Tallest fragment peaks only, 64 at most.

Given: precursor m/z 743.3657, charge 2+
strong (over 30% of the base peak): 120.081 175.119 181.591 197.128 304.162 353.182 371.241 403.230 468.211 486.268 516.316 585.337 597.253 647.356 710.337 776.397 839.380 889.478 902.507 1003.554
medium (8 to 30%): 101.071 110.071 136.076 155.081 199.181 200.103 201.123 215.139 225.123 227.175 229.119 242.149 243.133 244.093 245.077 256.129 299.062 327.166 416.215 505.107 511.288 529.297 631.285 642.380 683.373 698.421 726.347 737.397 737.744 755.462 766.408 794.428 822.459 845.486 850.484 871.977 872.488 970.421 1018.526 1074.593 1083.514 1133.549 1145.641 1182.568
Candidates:
1. [-17.0265]-QLQDELEMLVER 0.99
PTMs: cyclisation to pyroglutamate on the N-terminus; Error: -0.8 ppm; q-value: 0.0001; Source protein: 26S proteasome non-ATPase regulatory subunit 2 (PSMD2, Q13200); Residues: 51-62; Protein's organism: Homo sapiens; Neutral mass: 1484.717 Da
Fragment ions:
ion	m/z
y1	175.12
y2	304.16
y3	403.23
y4	516.32
y5	647.36
y6	776.40
y7	889.48
y8	1018.53
y9	1133.55
b2	225.12
b3	353.18
b4	468.21
b5	597.25
b6	710.34
b7	839.38
b8	970.42
b9	1083.51
b10	1182.57
a2	197.13
int(VE-28)	201.12
int(EL-28)	215.14
int(VE)	229.12
int(LQ)	242.15
int(EL)	243.13
int(QD)	244.09
int(DE)	245.08
immonium Q	101.07
Probably co-isolated: ATTAALLLEAQAATGFLVDPVR, charge 3, m/z 743.41; its peaks: y3 371.24, b5 416.22, y4 486.27, b6 529.30, y5 585.34, b7 642.38, y6 698.42, y7 845.49, y8 902.51, y9 1003.55, y10 1074.59, y11 1145.64

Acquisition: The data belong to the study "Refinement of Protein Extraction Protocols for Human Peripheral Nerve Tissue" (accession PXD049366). The sample material stems from Homo sapiens. Protease used: trypsin. The mass spectrometer used was Orbitrap Eclipse, with HCD as the fragmentation method.